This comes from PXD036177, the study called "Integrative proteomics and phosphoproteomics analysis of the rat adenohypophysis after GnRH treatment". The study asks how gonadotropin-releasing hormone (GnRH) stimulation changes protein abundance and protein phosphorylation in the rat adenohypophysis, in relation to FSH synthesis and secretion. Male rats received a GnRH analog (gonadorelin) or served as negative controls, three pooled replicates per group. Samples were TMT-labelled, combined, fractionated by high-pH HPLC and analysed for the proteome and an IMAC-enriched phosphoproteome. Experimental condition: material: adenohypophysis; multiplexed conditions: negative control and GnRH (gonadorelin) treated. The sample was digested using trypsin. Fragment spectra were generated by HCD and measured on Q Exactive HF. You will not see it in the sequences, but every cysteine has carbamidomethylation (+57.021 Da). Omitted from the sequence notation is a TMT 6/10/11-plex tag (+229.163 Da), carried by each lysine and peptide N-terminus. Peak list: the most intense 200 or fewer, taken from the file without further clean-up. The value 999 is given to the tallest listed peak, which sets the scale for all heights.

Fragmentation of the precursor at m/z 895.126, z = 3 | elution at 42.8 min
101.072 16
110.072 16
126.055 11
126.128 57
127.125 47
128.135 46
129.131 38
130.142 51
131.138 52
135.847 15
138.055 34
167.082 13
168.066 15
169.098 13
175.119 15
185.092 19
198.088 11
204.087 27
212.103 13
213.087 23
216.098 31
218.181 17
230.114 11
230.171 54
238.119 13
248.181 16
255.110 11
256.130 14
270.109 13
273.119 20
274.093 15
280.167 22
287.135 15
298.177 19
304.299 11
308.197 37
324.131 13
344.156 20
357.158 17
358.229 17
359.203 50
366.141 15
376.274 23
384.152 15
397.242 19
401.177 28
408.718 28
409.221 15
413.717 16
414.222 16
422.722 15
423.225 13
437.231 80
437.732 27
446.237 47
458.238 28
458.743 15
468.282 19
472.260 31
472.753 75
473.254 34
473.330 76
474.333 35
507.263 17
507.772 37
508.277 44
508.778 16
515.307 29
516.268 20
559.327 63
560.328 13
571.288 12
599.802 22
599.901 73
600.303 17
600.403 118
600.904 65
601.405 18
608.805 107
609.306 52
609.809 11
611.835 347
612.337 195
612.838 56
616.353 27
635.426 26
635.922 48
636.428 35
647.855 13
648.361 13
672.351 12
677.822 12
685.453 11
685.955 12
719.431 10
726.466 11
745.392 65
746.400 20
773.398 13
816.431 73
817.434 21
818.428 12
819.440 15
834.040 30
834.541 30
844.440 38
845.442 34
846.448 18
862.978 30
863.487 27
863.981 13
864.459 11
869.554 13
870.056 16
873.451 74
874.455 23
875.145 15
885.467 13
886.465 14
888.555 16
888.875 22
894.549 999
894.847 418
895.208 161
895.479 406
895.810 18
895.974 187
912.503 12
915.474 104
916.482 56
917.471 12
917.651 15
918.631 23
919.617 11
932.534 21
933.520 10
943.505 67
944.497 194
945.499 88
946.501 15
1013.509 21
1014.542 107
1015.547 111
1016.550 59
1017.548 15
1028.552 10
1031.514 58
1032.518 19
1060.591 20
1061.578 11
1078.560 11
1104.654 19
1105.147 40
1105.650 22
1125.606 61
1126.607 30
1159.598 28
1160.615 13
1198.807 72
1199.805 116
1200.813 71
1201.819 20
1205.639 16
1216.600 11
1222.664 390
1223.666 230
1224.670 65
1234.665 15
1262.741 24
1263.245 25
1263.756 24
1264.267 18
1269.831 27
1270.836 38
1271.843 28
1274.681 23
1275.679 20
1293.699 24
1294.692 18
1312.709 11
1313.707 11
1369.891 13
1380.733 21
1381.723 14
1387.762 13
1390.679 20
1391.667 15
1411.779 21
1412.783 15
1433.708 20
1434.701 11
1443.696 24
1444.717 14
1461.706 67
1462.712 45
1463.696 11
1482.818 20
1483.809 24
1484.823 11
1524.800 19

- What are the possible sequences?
  * EGVTEAGASQGSSAPPLPCVLSPSR (99%)

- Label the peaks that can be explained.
  175.12 y1 +R
359.20 y3 +PS
446.24 y4 +S
559.33 y5 +L
280.17 y5^2
818.43 y7 +CV
915.47 y8 +P
458.24 y8^2
1028.55 y9 +L
1125.61 y10 +P
1222.66 y11 +P
611.84 y11^2
1293.70 y12 +A
1380.73 y13 +S
1524.80 y15 +GS
515.31 b3 +EGV
616.35 b4 +T
745.39 b5 +E
816.43 b6 +A
873.45 b7 +G
944.50 b8 +A
1031.51 b9 +S
1159.60 b10 +Q
1216.60 b11 +G
1390.68 b13 +SS
1461.71 b14 +A
1205.64 y11-NH3
1013.51 b9-H2O
1443.70 b14-H2O
1433.71 a14
167.08 SP-H2O internal
169.10 AP internal
185.09 SP internal
198.09 SQ-H2O internal
216.10 SQ internal
238.12 SAP-H2O internal
255.11 SQG-H2O internal
256.13 SAP internal
273.12 SQG internal
287.14 ASQ internal
298.18 LSP internal
308.20 PPL internal
344.16 GASQ internal
357.16 PCV internal
101.07 immonium Q
230.17 whole tag
126.13 reporter
127.13 reporter
128.14 reporter
129.13 reporter
130.14 reporter
131.14 reporter
458.74 y8^2 iso1
560.33 y5 iso1
612.34 y11^2 iso1
612.84 y11^2 iso2
746.40 b5 iso1
817.43 b6 iso1
874.46 b7 iso1
916.48 y8 iso1
945.50 b8 iso1
946.50 b8 iso2
1032.52 b9 iso1
1126.61 y10 iso1
1223.67 y11 iso1
1224.67 y11 iso2
1294.69 y12 iso1
1434.70 a14 iso1
1462.71 b14 iso1
Another precursor seems to contribute: QGQETAVAPSLVAPALSKPK, charge 3, m/z 893.87; its peaks: y1 376.27, y2 473.33, b4 672.35, b5 773.40, b6 844.44, b7 943.51, b8 1014.54, y8 1269.83